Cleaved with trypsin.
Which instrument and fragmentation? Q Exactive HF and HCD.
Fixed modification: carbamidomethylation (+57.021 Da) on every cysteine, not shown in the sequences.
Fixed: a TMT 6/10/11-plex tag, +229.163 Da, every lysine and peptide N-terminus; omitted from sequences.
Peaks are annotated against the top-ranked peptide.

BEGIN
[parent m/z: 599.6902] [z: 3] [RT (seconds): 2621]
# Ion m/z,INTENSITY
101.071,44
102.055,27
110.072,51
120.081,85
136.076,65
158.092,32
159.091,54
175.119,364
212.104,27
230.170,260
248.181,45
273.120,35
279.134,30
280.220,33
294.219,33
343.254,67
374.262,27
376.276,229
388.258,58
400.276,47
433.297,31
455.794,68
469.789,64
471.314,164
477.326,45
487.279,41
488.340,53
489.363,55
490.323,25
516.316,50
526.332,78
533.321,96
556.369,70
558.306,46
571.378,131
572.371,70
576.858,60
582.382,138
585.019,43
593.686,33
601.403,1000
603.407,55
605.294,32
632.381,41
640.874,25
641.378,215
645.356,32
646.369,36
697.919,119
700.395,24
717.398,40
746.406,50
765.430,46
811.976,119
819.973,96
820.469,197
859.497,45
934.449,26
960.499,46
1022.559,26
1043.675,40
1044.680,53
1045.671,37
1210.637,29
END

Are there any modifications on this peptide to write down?
No, nothing to report.

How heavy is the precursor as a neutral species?
The value is 1796.049 Da, the product of (m/z − 1.00728) and 3.

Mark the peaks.
175.12	y1 +R
516.32	y4 +LID
645.36	y5 +E
746.41	y6 +T
859.50	y7 +L
1022.56	y8 +Y
1210.64	y10 +TS
294.22	b1²⁺ +K
388.26	b3²⁺ +TS
469.79	b4²⁺ +Y
526.33	b5²⁺ +L
576.86	b6²⁺ +T
641.38	b7²⁺ +E
697.92	b8²⁺ +L
811.98	b10²⁺ +ID
158.09	y1-NH3
273.12	y2-NH3
593.69	prec-H2O³⁺
102.06	Imm-E
136.08	Imm-Y
230.17	intact tag

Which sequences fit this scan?
KTSYLTELIDR
P(correct): 0.99
Not ruled out: none found

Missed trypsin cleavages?
The chain stayed uncut after K1, which makes 1.